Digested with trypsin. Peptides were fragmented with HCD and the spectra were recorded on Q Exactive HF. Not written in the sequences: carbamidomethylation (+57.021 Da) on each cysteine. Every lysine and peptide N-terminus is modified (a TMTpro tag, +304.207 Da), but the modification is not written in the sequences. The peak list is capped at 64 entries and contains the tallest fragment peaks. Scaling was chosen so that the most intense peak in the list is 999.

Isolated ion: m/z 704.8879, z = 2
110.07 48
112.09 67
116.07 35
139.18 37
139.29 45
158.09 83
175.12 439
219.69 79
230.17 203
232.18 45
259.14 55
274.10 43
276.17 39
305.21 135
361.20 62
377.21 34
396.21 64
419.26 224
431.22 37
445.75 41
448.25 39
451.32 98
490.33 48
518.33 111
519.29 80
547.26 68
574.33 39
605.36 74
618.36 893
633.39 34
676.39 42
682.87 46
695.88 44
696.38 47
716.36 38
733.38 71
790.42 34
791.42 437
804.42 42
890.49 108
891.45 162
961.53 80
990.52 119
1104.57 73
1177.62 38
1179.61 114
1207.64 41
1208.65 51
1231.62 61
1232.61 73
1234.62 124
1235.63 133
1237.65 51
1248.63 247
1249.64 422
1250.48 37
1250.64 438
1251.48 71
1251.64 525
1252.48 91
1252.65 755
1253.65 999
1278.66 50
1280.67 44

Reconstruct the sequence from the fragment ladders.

The precursor at m/z 704.8879 with charge 2+ has a neutral mass of 1407.761 Da.

y-ion ladder, read starting at the C-terminus, from H2O plus a proton (19.018):
y1 175.12: +156.10 = R
y2 276.17: +101.05 = T
y3 377.21: +101.04 = T
y4 448.25: +71.04 = A
y5 519.29: +71.04 = A
y6 618.36: +99.07 = V
y7 733.38: +115.02 = D
y8 804.42: +71.04 = A
y9 891.45: +87.03 = S
y10 990.52: +99.07 = V
MH+ exceeds the last y ion by 418.25, corresponding to N with the terminal +304.21

b ions: N-terminus first, starting mass one proton (1.007):
b1 419.26: +418.25 = N with the terminal +304.21
b2 518.33: +99.07 = V
b3 605.36: +87.03 = S
b4 676.39: +71.03 = A
b5 791.42: +115.03 = D
b6 890.49: +99.07 = V
b7 961.53: +71.04 = A

The matched sequence, NVSADVAATTR, has a theoretical mass of 1407.764 Da.

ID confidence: 0.99
Ion assignments: [(175.12, "y1"), (276.17, "y2"), (377.21, "y3"), (448.25, "y4"), (519.29, "y5"), (618.36, "y6"), (733.38, "y7"), (804.42, "y8"), (891.45, "y9"), (990.52, "y10"), (419.26, "b1"), (518.33, "b2"), (605.36, "b3"), (676.39, "b4"), (791.42, "b5"), (890.49, "b6"), (961.53, "b7"), (158.09, "y1-NH3"), (259.14, "y2-NH3"), (431.22, "y4-NH3"), (716.36, "y7-NH3"), (490.33, "a2"), (695.88, "parent-H2O^2"), (696.38, "parent-NH3^2"), (274.10, "internal SAD"), (112.09, "immonium R-NH3"), (305.21, "whole tag")]